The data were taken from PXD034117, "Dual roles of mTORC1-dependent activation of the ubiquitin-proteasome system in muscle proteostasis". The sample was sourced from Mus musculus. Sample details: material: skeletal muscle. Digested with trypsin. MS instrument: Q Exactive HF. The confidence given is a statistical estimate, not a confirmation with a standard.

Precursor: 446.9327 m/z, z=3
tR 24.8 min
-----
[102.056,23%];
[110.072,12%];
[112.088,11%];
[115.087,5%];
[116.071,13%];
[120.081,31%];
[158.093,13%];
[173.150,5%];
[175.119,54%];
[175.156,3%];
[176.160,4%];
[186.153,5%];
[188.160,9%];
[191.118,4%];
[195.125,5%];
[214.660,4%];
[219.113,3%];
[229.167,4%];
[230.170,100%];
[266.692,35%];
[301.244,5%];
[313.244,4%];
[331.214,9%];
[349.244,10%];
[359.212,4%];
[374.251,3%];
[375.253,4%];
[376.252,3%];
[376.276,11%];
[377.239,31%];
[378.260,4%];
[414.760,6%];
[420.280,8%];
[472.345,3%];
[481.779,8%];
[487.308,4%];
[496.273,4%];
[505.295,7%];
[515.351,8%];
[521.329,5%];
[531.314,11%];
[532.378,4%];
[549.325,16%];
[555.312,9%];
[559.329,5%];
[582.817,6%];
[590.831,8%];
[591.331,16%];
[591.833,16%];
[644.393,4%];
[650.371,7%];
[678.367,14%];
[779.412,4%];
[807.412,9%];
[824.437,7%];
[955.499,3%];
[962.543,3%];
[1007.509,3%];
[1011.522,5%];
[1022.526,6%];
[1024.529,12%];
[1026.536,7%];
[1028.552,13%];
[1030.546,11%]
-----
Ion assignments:
* 175.119 = y1 +R
* 532.378 = y2 +K[TMT6plex]
* 266.692 = y2^2
* 331.214 = y3^2 +E
* 962.543 = y6 +ATE
* 481.779 = y6^2
* 377.239 = b1 +[TMT6plex]-F
* 549.325 = b3 +AT
* 678.367 = b4 +E
* 807.412 = b5 +E
* 158.093 = y1-17
* 515.351 = y2-17
* 644.393 = y3-17
* 531.314 = b3-18
* 349.244 = a1
* 420.280 = a2
* 521.329 = a3
* 650.371 = a4
* 779.412 = a5
* 487.308 = internal EK[TMT6plex]
* 102.056 = immonium E
* 112.088 = immonium R-17
* 120.081 = immonium F
* 230.170 = cleaved tag
Match: [TMT6plex]-FATEEK[TMT6plex]R
Conf.: 99%
Competing matches: none in contention
PTMs: a TMT 6/10/11-plex tag on the N-terminus and a TMT 6/10/11-plex tag on K6 | Theoretical neutral mass: 1337.7709 Da | Precursor mass error: +4.0 ppm | Cleavages seen: 5 of 6 | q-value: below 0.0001 | Protein's organism: Mus musculus | Measured neutral mass: 1337.776 Da | Residues whose order the peaks leave open: A2-T3